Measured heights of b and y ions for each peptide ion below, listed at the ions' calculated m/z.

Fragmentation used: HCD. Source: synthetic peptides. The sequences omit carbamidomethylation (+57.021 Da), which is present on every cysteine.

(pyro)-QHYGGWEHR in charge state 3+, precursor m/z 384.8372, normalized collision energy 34
	156.593 / 11 <y2^2+>
	175.119 / 47 <y1>
	249.098 / 100 <b2>
	312.178 / 57 <y2>
	314.154 / 3 <y4^2+>
	371.175 / 8 <y6^2+>
	412.162 / 13 <b3>
	441.220 / 39 <y3>
	452.707 / 2 <y7^2+>
	469.183 / 18 <b4>
	526.204 / 15 <b5>
	627.300 / 6 <y4>
	684.321 / 6 <y5>
	741.343 / 18 <y6>

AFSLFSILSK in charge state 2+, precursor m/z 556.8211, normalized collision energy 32
	147.113 / 8 <y1>
	219.113 / 46 <b2>
	234.145 / 20 <y2>
	306.145 / 20 <b3>
	347.229 / 23 <y3>
	347.710 / 3 <y6^2+>
	419.229 / 3 <b4>
	460.313 / 8 <y4>
	521.303 / 1 <y9^2+>
	547.345 / 29 <y5>
	694.413 / 75 <y6>
	807.497 / 26 <y7>
	879.497 / 1 <b8>
	894.529 / 100 <y8>
	1041.598 / 3 <y9>

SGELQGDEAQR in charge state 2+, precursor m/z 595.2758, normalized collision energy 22
	145.061 / 6 <b2>
	175.119 / 8 <y1>
	274.103 / 45 <b3>
	303.178 / 5 <y2>
	374.215 / 8 <y3>
	387.187 / 34 <b4>
	402.186 / 4 <y7^2+>
	458.728 / 24 <y8^2+>
	503.257 / 8 <y4>
	515.246 / 36 <b5>
	523.249 / 7 <y9^2+>
	551.760 / 3 <y10^2+>
	572.267 / 4 <b6>
	618.284 / 10 <y5>
	675.306 / 100 <y6>
	687.294 / 4 <b7>
	803.364 / 60 <y7>
	816.337 / 4 <b8>
	887.374 / 3 <b9>
	916.448 / 19 <y8>
	1015.433 / 4 <b10>

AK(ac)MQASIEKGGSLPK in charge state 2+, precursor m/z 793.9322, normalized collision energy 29
	147.113 / 7 <y1>
	242.150 / 100 <b2>
	244.166 / 87 <y2>
	357.250 / 6 <y3>
	373.190 / 21 <b3>
	501.249 / 5 <b4>
	558.325 / 17 <y6>
	572.286 / 11 <b5>
	673.361 / 6 <y13^2+>
	686.420 / 6 <y7>
	772.402 / 5 <b7>
	815.462 / 12 <y8>
	928.546 / 5 <y9>
	1015.578 / 16 <y10>
	1086.615 / 19 <y11>
	1214.674 / 12 <y12>
	1345.714 / 14 <y13>

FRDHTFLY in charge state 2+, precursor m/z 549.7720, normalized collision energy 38
	182.081 / 45 <y1>
	278.635 / 45 <b4^2+>
	295.165 / 20 <y2>
	304.177 / 10 <b2>
	329.159 / 100 <b5^2+>
	402.693 / 21 <b6^2+>
	419.204 / 30 <b3>
	459.235 / 5 <b7^2+>
	556.263 / 76 <b4>
	657.310 / 36 <b5>
	804.379 / 39 <b6>
	917.463 / 5 <b7>

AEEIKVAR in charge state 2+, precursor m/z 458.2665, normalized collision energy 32
	175.119 / 3 <y1>
	201.087 / 72 <b2>
	246.156 / 9 <y2>
	293.705 / 14 <y5^2+>
	330.130 / 7 <b3>
	345.224 / 17 <y3>
	358.227 / 17 <y6^2+>
	422.748 / 14 <y7^2+>
	473.319 / 14 <y4>
	586.404 / 77 <y5>
	715.446 / 100 <y6>
	844.489 / 8 <y7>

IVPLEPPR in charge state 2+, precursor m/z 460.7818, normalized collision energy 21
	213.160 / 8 <b2>
	354.706 / 100 <y6^2+>
	369.224 / 3 <y3>
	404.240 / 1 <y7^2+>
	498.267 / 4 <y4>
	611.351 / 1 <y5>
	708.404 / 21 <y6>

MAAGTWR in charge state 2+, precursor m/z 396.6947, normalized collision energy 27
	175.119 / 14 <y1>
	203.085 / 31 <b2>
	274.122 / 4 <b3>
	361.198 / 4 <y2>
	462.246 / 5 <y3>
	519.267 / 30 <y4>
	590.305 / 100 <y5>
	661.342 / 71 <y6>

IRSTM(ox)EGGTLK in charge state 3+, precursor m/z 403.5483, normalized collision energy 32
	147.113 / 60 <y1>
	229.640 / 5 <b4^2+>
	260.197 / 32 <y2>
	270.192 / 15 <b2>
	303.157 / 3 <b5^2+>
	357.224 / 9 <b3>
	361.245 / 7 <y3>
	418.266 / 23 <y4>
	458.272 / 100 <b4>
	475.287 / 77 <y5>
	548.277 / 6 <y10^2+>
	604.330 / 47 <y6>
	605.308 / 40 <b5>
	751.365 / 2 <y7>

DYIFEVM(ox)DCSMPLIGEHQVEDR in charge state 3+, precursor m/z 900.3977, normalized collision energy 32
	175.119 / 27 <y1>
	279.098 / 86 <b2>
	290.146 / 14 <y2>
	392.182 / 42 <b3>
	419.188 / 12 <y3>
	485.223 / 8 <y8^2+>
	518.257 / 15 <y4>
	539.250 / 5 <b4>
	541.765 / 10 <y9^2+>
	646.315 / 13 <y5>
	646.833 / 44 <y11^2+>
	668.293 / 8 <b5>
	712.354 / 9 <y12^2+>
	755.870 / 6 <y13^2+>
	783.374 / 26 <y6>
	835.885 / 8 <y14^2+>
	893.398 / 13 <y15^2+>
	912.417 / 10 <y7>
	966.916 / 18 <y16^2+>
	969.438 / 72 <y8>
	1016.450 / 11 <y17^2+>
	1080.972 / 9 <y18^2+>
	1082.522 / 31 <y9>
	1154.506 / 9 <y19^2+>
	1292.659 / 100 <y11>
	1423.700 / 17 <y12>
	1510.732 / 14 <y13>

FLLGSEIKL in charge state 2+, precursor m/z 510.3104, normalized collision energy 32
	132.102 / 2 <y1>
	260.197 / 44 <y2>
	261.160 / 65 <b2>
	373.281 / 15 <y3>
	374.244 / 2 <b3>
	380.234 / 2 <y7^2+>
	502.324 / 3 <y4>
	589.356 / 9 <y5>
	646.377 / 53 <y6>
	759.461 / 100 <y7>
	872.545 / 13 <y8>

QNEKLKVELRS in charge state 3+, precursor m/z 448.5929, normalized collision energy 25
	106.050 / 5 <y1>
	243.109 / 7 <b2>
	262.151 / 3 <y2>
	302.177 / 28 <y5^2+>
	366.224 / 34 <y6^2+>
	371.216 / 8 <b6^2+>
	372.151 / 4 <b3>
	375.235 / 47 <y3>
	420.751 / 5 <b7^2+>
	422.766 / 26 <y7^2+>
	485.272 / 4 <b8^2+>
	486.814 / 38 <y8^2+>
	500.246 / 2 <b4>
	504.278 / 100 <y4>
	551.335 / 53 <y9^2+>
	603.346 / 98 <y5>
	608.356 / 63 <y10^2+>
	613.330 / 9 <b5>
	731.441 / 11 <y6>
	741.425 / 5 <b6>
	844.525 / 4 <y7>

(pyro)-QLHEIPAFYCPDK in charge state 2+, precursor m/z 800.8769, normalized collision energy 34
	147.113 / 6 <y1>
	262.140 / 7 <y2>
	359.193 / 30 <y3>
	362.182 / 63 <b3>
	491.225 / 100 <b4>
	519.223 / 18 <y4>
	604.309 / 26 <b5>
	682.286 / 7 <y5>
	688.819 / 2 <y11^2+>
	701.362 / 1 <b6>
	772.399 / 3 <b7>
	829.355 / 5 <y6>
	900.392 / 3 <y7>
	919.467 / 2 <b8>
	997.445 / 40 <y8>
	1110.529 / 6 <y9>
	1239.571 / 3 <y10>

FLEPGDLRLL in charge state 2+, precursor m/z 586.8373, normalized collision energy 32
	132.102 / 1 <y1>
	245.186 / 1 <y2>
	261.160 / 36 <b2>
	390.202 / 6 <b3>
	392.240 / 23 <y7^2+>
	401.287 / 5 <y3>
	514.371 / 34 <y4>
	629.398 / 3 <y5>
	686.420 / 14 <y6>
	783.472 / 100 <y7>
	912.515 / 24 <y8>
	1025.599 / 2 <y9>